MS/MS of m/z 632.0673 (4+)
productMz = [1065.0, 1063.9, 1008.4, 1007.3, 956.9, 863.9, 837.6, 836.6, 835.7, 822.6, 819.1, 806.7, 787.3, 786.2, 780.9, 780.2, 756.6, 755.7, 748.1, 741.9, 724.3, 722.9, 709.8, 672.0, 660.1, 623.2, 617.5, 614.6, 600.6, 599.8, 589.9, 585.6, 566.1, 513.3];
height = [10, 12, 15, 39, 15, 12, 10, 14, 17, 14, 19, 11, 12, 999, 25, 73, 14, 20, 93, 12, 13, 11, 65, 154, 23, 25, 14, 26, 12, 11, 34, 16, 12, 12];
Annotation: 672.0 y18+++, 748.1 y20+++, 786.2 y21+++, 1007.3 y18++
Candidate: AVNDLTDANMLAHLLQYDSVHGK - 0.90
Molecular formula: C109H173N31O36S
Monoisotopic mass: 2524.2380 Da
Precursor mass error: +0.8 ppm
Share of listed intensity explained: 69%
Bonds covered: 3 of 22
Neutral mass: 2524.240 Da
Cleavage: one end was not made by the enzyme

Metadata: Organism(s): Bacillus subtilis subsp. subtilis str. 168. Sample conditions: strain: 168 trp+; material: cells (intracellular proteins); extract: Lys-C digest; method: LTQ Orbitrap Elite, CID. How were the ions fragmented? By CID. Fragment tolerance: 0.5 m/z.